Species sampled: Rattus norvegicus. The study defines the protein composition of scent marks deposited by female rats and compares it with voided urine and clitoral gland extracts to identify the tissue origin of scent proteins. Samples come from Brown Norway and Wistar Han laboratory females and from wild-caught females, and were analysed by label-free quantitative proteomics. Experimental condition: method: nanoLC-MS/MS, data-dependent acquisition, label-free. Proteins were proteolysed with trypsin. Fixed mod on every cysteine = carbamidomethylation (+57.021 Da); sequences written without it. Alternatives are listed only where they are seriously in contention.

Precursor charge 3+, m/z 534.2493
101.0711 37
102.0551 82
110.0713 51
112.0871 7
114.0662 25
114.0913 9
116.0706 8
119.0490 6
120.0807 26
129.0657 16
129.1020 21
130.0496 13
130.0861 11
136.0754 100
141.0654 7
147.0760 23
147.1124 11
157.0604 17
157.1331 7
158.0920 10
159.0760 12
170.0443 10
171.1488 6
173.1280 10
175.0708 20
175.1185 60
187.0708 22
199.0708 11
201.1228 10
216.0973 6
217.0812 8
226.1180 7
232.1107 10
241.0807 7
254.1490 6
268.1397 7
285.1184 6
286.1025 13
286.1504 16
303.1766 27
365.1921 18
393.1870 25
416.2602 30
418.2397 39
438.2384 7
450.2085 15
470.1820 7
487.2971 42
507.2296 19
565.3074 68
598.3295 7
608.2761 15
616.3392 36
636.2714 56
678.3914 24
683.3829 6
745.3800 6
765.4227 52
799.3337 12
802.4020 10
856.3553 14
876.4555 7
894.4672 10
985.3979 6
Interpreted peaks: Q immonium (101.0711); E immonium (102.0551); H immonium (110.0713); R-17 immonium (112.0871); a1 (114.0913); Y immonium (136.0754); y1-17 (158.0920); GE-28 internal (159.0760); y1 (175.1185); GE internal (187.0708); y2-17 (286.1504); y2 (303.1766); a4 (365.1921); b4 (393.1870); y3 (416.2602); b5 (450.2085); y4 (487.2971); b6 (507.2296); y5-18 (598.3295); a7 (608.2761); y5 (616.3392); b7 (636.2714); y6 (745.3800); b8 (799.3337); y7 (802.4020); b9 (856.3553); b10 (985.3979)
Top hit: [+27.9949]-IGGHGGEYGEEALQR
Certainty: probable, 85%
Calculated mass: 1599.7277 Da; Explained intensity: 58%; Backbone bonds with an ion: 11 of 14